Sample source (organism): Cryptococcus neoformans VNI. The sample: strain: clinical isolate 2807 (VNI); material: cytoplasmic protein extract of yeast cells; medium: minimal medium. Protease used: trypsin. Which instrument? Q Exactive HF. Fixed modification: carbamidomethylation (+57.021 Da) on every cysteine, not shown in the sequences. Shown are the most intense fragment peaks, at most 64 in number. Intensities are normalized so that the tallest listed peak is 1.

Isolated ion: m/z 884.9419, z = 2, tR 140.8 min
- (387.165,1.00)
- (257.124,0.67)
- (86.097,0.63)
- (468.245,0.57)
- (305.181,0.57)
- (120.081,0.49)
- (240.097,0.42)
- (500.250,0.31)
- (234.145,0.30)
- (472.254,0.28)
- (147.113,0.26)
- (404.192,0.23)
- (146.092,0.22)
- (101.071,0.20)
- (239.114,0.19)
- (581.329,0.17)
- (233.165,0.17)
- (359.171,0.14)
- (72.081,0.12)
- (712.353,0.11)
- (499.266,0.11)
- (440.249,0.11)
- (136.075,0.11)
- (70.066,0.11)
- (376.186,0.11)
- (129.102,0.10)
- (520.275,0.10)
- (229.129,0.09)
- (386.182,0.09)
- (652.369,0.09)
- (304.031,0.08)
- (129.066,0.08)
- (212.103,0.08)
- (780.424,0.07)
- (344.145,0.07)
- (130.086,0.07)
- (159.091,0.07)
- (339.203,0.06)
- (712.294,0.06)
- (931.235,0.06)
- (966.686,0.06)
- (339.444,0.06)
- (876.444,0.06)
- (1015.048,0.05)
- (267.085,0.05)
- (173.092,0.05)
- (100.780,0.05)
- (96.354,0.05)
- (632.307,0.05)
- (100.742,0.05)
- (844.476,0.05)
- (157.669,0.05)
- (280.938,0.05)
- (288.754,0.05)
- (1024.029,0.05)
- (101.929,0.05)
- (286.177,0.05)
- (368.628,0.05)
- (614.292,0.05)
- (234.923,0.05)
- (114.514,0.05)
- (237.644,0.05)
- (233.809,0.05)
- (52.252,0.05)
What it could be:
* QQFIDDLEQALYASK (very strong, 99%)
Formula: C79H121N19O27 | Theoretical neutral mass: 1767.8679 Da | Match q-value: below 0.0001 | Protein: 6-phosphogluconate dehydrogenase, decarboxylating (CNAG_07561, J9VI11) | Position in protein: 318-332 | Protein's organism: Cryptococcus neoformans
What each peak is:
- (387.165,1.00) [b3-NH3]
- (257.124,0.67) [b2]
- (86.097,0.63) [L/I immonium]
- (468.245,0.57) [y4]
- (305.181,0.57) [y3]
- (120.081,0.49) [F immonium]
- (240.097,0.42) [b2-NH3]
- (500.250,0.31) [b4-NH3]
- (234.145,0.30) [y2]
- (472.254,0.28) [n/a]
- (147.113,0.26) [y1]
- (404.192,0.23) [b3]
- (146.092,0.22) [n/a]
- (101.071,0.20) [a1]
- (239.114,0.19) [b2-H2O]
- (581.329,0.17) [y5]
- (233.165,0.17) [n/a]
- (359.171,0.14) [n/a]
- (72.081,0.12) [n/a]
- (712.353,0.11) [n/a]
- (499.266,0.11) [b4-H2O]
- (440.249,0.11) [n/a]
- (136.075,0.11) [Y immonium]
- (70.066,0.11) [n/a]
- (376.186,0.11) [internal-FID]
- (129.102,0.10) [y1-H2O]
- (520.275,0.10) [n/a]
- (229.129,0.09) [a2]
- (386.182,0.09) [b3-H2O]
- (652.369,0.09) [y6]
- (304.031,0.08) [n/a]
- (129.066,0.08) [n/a]
- (212.103,0.08) [n/a]
- (780.424,0.07) [y7]
- (344.145,0.07) [internal-IDD]
- (130.086,0.07) [y1-NH3]
- (159.091,0.07) [n/a]
- (339.203,0.06) [n/a]
- (712.294,0.06) [n/a]
- (931.235,0.06) [n/a]
- (966.686,0.06) [n/a]
- (339.444,0.06) [n/a]
- (876.444,0.06) [n/a]
- (1015.048,0.05) [n/a]
- (267.085,0.05) [n/a]
- (173.092,0.05) [n/a]
- (100.780,0.05) [n/a]
- (96.354,0.05) [n/a]
- (632.307,0.05) [b5]
- (100.742,0.05) [n/a]
- (844.476,0.05) [n/a]
- (157.669,0.05) [n/a]
- (280.938,0.05) [n/a]
- (288.754,0.05) [n/a]
- (1024.029,0.05) [n/a]
- (101.929,0.05) [n/a]
- (286.177,0.05) [n/a]
- (368.628,0.05) [n/a]
- (614.292,0.05) [b5-H2O]
- (234.923,0.05) [n/a]
- (114.514,0.05) [n/a]
- (237.644,0.05) [n/a]
- (233.809,0.05) [n/a]
- (52.252,0.05) [n/a]